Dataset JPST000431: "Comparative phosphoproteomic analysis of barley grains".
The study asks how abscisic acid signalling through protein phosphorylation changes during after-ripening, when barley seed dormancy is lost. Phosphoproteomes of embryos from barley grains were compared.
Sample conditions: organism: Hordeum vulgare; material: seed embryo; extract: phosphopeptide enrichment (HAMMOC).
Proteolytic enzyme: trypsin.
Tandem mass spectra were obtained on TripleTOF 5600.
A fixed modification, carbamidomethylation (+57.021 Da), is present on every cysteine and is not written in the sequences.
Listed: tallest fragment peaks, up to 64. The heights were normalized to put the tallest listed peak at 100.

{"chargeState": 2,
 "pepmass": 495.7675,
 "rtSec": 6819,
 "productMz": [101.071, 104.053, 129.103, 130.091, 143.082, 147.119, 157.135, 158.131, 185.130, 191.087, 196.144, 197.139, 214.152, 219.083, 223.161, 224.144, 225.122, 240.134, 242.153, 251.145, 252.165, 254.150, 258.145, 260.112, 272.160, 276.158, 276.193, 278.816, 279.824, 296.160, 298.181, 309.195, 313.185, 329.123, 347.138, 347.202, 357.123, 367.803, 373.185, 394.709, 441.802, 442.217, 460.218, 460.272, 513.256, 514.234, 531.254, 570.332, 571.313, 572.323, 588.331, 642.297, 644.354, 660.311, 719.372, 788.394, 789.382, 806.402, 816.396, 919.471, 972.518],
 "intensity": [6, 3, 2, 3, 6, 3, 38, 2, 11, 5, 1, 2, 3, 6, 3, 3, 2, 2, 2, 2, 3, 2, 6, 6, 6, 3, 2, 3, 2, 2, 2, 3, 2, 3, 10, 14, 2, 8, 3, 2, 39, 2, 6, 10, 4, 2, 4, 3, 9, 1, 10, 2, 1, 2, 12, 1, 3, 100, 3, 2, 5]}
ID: ALSMQLAEK, 0.99
Molecular formula: C42H75N11O14S
Matched intensity: 62%
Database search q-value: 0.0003
Order not fixed by the main ion series: A1-L2, E8-K9
Explained peaks: 101.071 (imm(Q)), 104.053 (imm(M)), 129.103 (y1-H2O), 157.135 (a2), 185.130 (b2), 254.150 (b3-H2O), 258.145 (y2-H2O), 272.160 (b3), 276.158 (y2), 313.185 (internal QLA), 347.138 (internal SMQ), 394.709 (y7-H2O²⁺), 460.218 (internal LSMQ), 460.272 (y4), 513.256 (b5-H2O), 514.234 (b5-NH3), 531.254 (b5), 570.332 (y5-H2O), 571.313 (y5-NH3), 588.331 (y5), 644.354 (b6), 719.372 (y6), 788.394 (y7-H2O), 789.382 (y7-NH3), 806.402 (y7)